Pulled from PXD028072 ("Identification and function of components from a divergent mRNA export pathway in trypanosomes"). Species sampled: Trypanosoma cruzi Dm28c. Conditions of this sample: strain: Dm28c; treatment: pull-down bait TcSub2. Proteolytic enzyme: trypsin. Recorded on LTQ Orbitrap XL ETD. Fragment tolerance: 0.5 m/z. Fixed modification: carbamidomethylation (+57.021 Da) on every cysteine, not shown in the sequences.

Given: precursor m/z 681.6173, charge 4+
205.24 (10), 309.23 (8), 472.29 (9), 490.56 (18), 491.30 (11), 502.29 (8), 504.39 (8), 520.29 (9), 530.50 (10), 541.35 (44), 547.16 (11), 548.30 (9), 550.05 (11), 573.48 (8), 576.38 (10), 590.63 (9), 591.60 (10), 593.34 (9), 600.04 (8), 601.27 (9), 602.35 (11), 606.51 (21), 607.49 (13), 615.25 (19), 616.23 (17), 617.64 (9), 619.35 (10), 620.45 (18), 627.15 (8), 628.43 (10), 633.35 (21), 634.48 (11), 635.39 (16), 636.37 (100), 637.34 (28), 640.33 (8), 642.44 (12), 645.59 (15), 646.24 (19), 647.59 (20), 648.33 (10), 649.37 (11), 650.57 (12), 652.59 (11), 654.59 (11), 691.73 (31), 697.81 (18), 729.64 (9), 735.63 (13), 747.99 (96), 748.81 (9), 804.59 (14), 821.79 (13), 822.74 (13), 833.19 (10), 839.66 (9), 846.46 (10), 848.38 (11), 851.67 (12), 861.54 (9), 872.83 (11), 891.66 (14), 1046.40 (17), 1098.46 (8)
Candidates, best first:
  TAAYLIPLVSSILSNVTPNHQGQGSR, very strong, 99%
Modified residues: none | Elemental formula: C119H195N35O38 | Precursor error: -0.0 ppm | Explained intensity: 28% | Bonds covered: 9 of 25 | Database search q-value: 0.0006 | Taxon: Trypanosoma cruzi
Explained peaks: 504.39 is y5+, 541.35 is y10++, 691.73 is y13++, 747.99 is y14++, 804.59 is y15++, 891.66 is y17++, 520.29 is b5+, 633.35 is b6+, 872.83 is b17++, 502.29 is b5-H2O+, 1046.40 is y20++ or b20++, 634.48 is b6+ 13C